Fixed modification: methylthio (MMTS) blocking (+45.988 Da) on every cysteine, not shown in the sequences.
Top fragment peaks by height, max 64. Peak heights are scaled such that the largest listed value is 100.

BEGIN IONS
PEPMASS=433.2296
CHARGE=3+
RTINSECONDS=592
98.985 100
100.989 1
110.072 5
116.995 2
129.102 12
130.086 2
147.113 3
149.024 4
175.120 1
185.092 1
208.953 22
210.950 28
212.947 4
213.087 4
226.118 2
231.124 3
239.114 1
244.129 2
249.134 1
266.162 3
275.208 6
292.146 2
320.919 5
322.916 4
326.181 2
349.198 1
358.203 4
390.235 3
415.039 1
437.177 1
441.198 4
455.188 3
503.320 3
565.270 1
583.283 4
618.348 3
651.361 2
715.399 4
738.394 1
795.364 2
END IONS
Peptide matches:
1) KHTTDPDIDKK | confident
Theoretical neutral mass: 1296.6674 Da
Precursor mass error: -0.3 ppm
Bond coverage: 7 of 10
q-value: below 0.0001
Protein: Serine/threonine-protein kinase RIO1 (RIOK1, Q9BRS2)
Precursor neutral mass: 1296.667 Da
Residues the ladder does not order: K1-H2, T3-D5
Fragment assignments:
- 129.102: y1-H2O
- 275.208: y2
- 110.072: immonium H
- 358.203: y6 2+
- 583.283: b5
- 715.399: y6
- 618.348: y5
- 503.320: y4
- 147.113: y1
- 390.235: y3
- 266.162: b2
- 130.086: y1-NH3
- 226.118: b4-NH3 2+
- 292.146: b5 2+
- 795.364: b7
- 565.270: b5-H2O
- 249.134: b2-NH3
- 349.198: b3-H2O

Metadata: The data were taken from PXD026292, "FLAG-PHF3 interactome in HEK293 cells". Species: Homo sapiens. Experimental condition: strain: HEK293T; material: cells (anti-FLAG immunoprecipitate); treatment: empty vector control; time: 48 h after transfection; extract: glycine eluate, trypsin digest. The proteins were cleaved with trypsin. Instrument: Q Exactive; fragmentation: HCD.